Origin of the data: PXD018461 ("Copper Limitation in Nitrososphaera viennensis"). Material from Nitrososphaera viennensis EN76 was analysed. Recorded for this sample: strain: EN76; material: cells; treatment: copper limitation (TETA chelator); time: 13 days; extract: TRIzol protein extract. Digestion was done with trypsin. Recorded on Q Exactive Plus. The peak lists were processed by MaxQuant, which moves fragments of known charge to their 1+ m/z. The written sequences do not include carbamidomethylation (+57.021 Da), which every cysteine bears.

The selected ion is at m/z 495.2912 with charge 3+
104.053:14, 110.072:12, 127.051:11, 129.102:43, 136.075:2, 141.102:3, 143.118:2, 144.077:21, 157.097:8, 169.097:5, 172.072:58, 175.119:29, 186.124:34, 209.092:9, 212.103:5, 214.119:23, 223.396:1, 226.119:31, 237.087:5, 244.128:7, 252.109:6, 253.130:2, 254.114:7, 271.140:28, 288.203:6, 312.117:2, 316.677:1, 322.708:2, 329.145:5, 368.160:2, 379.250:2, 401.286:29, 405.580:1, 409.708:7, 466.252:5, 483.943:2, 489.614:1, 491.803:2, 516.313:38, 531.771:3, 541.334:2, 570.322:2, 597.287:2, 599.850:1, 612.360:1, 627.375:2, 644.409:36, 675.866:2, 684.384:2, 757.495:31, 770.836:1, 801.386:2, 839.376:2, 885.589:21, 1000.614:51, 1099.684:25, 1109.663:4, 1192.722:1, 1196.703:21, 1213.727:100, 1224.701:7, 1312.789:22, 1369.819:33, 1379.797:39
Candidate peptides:
- NGVNVDKLKDLIR (0.99)
Mods: none | Formula: C64H114N20O20 | Calculated mass: 1482.8518 Da | Matched intensity: 78% | Species: Nitrososphaera viennensis | Precursor neutral mass: 1482.852 Da
Fragment matches:
| m/z | ion |
|---|---|
| 129.102 | int. GV-CO |
| 144.077 | a2 |
| 157.097 | int. GV |
| 172.072 | b2 |
| 175.119 | y1 |
| 186.124 | int. VN-CO |
| 214.119 | int. VN |
| 244.128 | int. DK |
| 253.130 | b3-H2O |
| 254.114 | b3-NH3 |
| 271.140 | b3 |
| 288.203 | y2 |
| 322.708 | y5++ |
| 329.145 | int. NVD |
| 368.160 | b4-NH3 |
| 379.250 | y6++ |
| 401.286 | y3 |
| 489.614 | precursor-NH3+++ |
| 491.803 | y8-H2O++ |
| 516.313 | y4 |
| 541.334 | y9-H2O++ |
| 644.409 | y5 |
| 757.495 | y6 |
| 885.589 | y7 |
| 1000.614 | y8 |
| 1099.684 | y9 |
| 1196.703 | y10-NH3 |
| 1213.727 | y10 |
| 1312.789 | y11 |
| 1369.819 | y12 |